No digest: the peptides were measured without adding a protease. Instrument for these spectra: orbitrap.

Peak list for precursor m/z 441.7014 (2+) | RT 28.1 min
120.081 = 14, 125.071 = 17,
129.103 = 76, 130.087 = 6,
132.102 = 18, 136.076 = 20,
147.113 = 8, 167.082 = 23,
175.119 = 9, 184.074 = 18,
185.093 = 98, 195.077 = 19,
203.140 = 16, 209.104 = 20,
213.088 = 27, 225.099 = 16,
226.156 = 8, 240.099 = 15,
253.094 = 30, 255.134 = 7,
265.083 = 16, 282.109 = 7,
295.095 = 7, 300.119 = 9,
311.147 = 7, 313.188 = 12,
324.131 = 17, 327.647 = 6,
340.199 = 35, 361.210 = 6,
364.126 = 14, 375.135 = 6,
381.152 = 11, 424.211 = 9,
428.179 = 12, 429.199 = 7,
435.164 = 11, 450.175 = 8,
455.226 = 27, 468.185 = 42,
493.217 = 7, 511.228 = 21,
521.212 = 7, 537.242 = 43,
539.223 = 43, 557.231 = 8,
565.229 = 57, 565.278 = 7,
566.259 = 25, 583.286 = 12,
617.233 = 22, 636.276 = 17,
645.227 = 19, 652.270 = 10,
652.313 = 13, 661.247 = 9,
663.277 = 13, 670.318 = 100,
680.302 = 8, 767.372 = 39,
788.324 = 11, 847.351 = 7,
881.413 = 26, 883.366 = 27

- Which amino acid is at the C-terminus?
  Leucine or isoleucine, symbol L/I.

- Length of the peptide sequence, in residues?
  It contains 8 residues.

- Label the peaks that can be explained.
  132.102 y1 +L, 203.140 y2 +A, 340.199 y3 +H, 455.226 y4 +D, 583.286 y5 +Q, 670.318 y6 +S, 767.372 y7 +P, 213.088 b2 +DP, 300.119 b3 +S, 428.179 b4 +Q, 565.278 y5-H2O, 566.259 y5-NH3, 652.313 y6-H2O, 195.077 b2-H2O, 282.109 b3-H2O, 185.093 a2, 324.131 DHA internal, 381.152 QDH internal, 468.185 SQDH internal, 636.276 PSQDHA internal

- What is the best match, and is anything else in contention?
  DPSQDHAL (prob. 0.99)

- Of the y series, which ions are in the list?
  y1, y2, y3, y4, y5, y6 and y7.

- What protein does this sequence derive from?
  Afadin (AFDN, P55196), residues 501 to 508.